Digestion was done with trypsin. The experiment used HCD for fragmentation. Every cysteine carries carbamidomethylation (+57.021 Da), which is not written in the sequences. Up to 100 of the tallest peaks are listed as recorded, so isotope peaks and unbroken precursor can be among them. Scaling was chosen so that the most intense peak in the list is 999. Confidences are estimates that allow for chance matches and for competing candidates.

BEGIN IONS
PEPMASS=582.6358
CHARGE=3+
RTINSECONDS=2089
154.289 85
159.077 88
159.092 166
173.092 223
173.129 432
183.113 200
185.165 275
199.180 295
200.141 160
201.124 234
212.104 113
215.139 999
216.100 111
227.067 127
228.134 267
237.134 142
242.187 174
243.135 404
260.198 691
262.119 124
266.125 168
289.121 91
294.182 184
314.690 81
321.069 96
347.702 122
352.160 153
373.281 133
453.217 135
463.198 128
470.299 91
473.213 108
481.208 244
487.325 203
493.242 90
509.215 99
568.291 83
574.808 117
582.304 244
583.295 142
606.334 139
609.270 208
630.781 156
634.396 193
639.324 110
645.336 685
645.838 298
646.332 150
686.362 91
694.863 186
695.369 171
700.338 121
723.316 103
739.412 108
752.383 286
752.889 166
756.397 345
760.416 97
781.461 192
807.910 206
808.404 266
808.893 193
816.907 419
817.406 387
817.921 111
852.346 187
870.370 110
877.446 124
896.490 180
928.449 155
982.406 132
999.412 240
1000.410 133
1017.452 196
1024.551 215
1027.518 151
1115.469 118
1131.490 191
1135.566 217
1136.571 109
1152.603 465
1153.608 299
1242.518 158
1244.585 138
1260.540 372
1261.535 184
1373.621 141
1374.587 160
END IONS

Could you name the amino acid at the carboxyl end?
Lysine, i.e. K.

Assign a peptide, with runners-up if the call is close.
IEDVHQQDFFNILK (almost certain, 99%)

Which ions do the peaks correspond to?
200.141: int. NI-28, 215.139: a2, 228.134: int. NI, 237.134: int. VH, 242.187: y2-18, 243.135: b2, 260.198: y2, 262.119: int. FN, 266.125: int. HQ, 352.160: int. DVH, 373.281: y3, 470.299: y4-17, 481.208: int. EDVH, 487.325: y4, 509.215: int. HQQD, 568.291: y9-17^2+, 634.396: y5, 645.336: y10^2+, 645.838: y10^2+ isotope, 686.362: y11-17^2+, 694.863: y11^2+, 695.369: y11^2+ isotope, 752.383: y12^2+, 752.889: y12^2+ isotope, 781.461: y6, 807.910: y13-18^2+, 808.404: y13-17^2+, 816.907: y13^2+, 817.406: y13^2+ isotope, 896.490: y7, 1024.551: y8, 1135.566: y9-17, 1136.571: y9-17 isotope, 1152.603: y9, 1153.608: y9 isotope, 1373.621: b11